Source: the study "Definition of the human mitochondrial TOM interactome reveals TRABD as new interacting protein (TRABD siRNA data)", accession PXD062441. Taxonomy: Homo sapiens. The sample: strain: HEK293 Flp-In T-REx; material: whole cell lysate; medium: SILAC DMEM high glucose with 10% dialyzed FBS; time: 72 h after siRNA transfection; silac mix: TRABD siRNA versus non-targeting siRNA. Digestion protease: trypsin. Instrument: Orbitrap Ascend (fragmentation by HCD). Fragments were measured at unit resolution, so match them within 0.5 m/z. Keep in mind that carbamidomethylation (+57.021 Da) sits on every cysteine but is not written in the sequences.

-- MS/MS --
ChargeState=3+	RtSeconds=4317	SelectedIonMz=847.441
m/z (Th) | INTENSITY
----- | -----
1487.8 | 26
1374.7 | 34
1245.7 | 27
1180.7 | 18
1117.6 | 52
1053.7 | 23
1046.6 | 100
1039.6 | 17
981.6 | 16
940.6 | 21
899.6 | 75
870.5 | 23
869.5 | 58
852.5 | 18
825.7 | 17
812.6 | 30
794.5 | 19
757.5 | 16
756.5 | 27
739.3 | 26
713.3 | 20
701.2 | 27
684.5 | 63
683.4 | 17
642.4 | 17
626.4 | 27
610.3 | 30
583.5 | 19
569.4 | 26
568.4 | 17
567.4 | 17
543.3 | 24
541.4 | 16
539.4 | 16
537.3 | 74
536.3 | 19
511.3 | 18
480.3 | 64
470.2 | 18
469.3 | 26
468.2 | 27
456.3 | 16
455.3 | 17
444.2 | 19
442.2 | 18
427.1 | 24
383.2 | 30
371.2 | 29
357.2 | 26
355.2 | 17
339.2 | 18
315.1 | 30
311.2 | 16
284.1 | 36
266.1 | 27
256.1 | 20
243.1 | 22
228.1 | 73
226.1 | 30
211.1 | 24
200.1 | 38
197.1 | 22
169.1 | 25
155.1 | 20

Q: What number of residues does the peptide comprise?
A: 23 residues long.

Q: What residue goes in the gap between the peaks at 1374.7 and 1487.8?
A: It works out to 113.1, which fits leucine or isoleucine (L/I) (residue mass 113.1).

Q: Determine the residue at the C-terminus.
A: That is lysine (K).

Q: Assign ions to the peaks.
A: 155.1 y1, 284.1 y2, 383.2 y3, 480.3 y4, 537.3 y5, 684.5 y6, 899.6 y8, 1046.6 y9, 1117.6 y10, 1245.7 y11, 1374.7 y12, 1487.8 y13, 228.1 b2, 315.1 b3, 511.3 b5, 610.3 b6, 940.6 b9, 1053.7 b10, 266.1 y2-H2O, 211.1 b2-NH3, 200.1 a2, 794.5 b8-NH3 or y7-H2O, 812.6 y7 or b15-H2O++

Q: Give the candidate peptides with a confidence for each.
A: NLSPVVSNELLEQAFSQFGPVEK(+8) (prob. 99%)